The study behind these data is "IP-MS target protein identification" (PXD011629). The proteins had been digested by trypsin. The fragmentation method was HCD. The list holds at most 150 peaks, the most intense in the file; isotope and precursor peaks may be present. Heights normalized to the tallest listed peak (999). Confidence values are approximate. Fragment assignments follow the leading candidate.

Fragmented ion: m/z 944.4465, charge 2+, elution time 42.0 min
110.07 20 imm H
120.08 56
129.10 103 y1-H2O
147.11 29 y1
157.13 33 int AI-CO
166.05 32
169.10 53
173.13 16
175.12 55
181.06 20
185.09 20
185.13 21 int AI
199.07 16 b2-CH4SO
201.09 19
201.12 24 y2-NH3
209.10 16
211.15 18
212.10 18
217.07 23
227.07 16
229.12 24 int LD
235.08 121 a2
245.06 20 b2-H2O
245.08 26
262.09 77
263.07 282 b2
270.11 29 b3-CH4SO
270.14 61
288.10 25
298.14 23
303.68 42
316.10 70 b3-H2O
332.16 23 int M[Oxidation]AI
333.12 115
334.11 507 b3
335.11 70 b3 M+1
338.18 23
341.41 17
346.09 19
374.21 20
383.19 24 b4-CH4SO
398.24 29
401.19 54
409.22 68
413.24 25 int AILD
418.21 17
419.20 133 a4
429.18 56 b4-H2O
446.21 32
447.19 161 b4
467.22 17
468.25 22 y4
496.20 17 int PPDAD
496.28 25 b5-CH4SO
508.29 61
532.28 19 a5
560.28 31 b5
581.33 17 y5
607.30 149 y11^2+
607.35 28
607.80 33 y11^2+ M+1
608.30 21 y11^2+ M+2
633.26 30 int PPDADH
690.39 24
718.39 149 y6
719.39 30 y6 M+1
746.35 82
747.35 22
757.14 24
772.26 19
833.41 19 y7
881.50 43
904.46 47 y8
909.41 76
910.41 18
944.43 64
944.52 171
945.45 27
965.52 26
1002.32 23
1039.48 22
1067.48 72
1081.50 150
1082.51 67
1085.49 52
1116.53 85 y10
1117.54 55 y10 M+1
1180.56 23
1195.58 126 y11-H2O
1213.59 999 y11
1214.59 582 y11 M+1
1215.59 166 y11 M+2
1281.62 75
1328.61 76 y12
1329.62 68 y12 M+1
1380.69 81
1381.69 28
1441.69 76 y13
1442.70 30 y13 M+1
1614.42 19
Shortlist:
* N[Deamidated]M[Oxidation]AILDPPDADHLYSAK (98%)
Modifications: deamidation on N1 and oxidation on M2
Calculated mass: 1886.8720 Da
Error: +3.4 ppm
Share of listed intensity explained: 67%
Bonds covered: 12 of 16
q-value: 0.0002
Protein: Cell division cycle and apoptosis regulator protein 1 (CCAR1, Q8IX12)
Protein's organism: Homo sapiens